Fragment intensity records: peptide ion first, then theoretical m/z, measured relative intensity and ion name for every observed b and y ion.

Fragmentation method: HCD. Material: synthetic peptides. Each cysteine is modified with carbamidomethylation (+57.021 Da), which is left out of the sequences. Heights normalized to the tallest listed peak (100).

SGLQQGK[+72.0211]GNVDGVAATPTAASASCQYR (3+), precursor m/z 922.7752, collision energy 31
BEGIN PEAKS
- 145.061(2%) "b2"
- 175.119(93%) "y1"
- 258.145(59%) "b3"
- 338.182(59%) "y2"
- 386.203(100%) "b4"
- 392.674(10%) "y6^2+"
- 514.262(54%) "b5"
- 521.270(15%) "b10^2+"
- 578.783(15%) "b11^2+"
- 607.294(40%) "b12^2+"
- 727.865(18%) "b15^2+"
- 771.400(49%) "b7"
- 778.389(14%) "b16^2+"
- 805.883(15%) "y16^2+"
- 828.421(19%) "b8"
- 912.958(24%) "b19^2+"
- 1041.532(26%) "b10"
- 1114.495(9%) "y10"
- 1151.042(8%) "b24^2+"
- 1156.559(3%) "b11"
- 1191.061(12%) "y23^2+"
- 1213.581(31%) "b12"
- 1312.649(15%) "b13"
- 1383.686(15%) "b14"
- 1454.723(5%) "b15"
- 1555.771(13%) "b16"
END PEAKS

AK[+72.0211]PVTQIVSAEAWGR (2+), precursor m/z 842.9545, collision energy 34
BEGIN PEAKS
- 175.119(35%) "y1"
- 272.160(36%) "b2"
- 369.213(6%) "b3"
- 489.257(14%) "y4"
- 618.299(11%) "y5"
- 776.369(41%) "y7"
- 875.437(50%) "y8"
- 988.521(29%) "y9"
- 1116.580(15%) "y10"
- 1217.627(40%) "y11"
- 1413.749(100%) "y13"
END PEAKS

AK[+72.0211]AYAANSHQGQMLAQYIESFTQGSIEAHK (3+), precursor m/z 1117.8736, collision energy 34
BEGIN PEAKS
- 147.113(31%) "y1"
- 272.160(100%) "b2"
- 284.172(34%) "y2"
- 343.198(95%) "b3"
- 355.209(31%) "y3"
- 484.251(20%) "y4"
- 506.261(20%) "b4"
- 577.298(18%) "b5"
- 597.336(15%) "y5"
- 650.307(28%) "b12^2+"
- 715.828(28%) "b13^2+"
- 741.389(34%) "y7"
- 970.495(38%) "y9"
- 1117.564(22%) "y10"
- 1171.549(15%) "b11"
- 1204.596(52%) "y11"
- 1299.608(38%) "b12"
- 1333.638(65%) "y12"
- 1334.627(53%) "b24^2+"
- 1430.648(22%) "b13"
- 1446.722(39%) "y13"
END PEAKS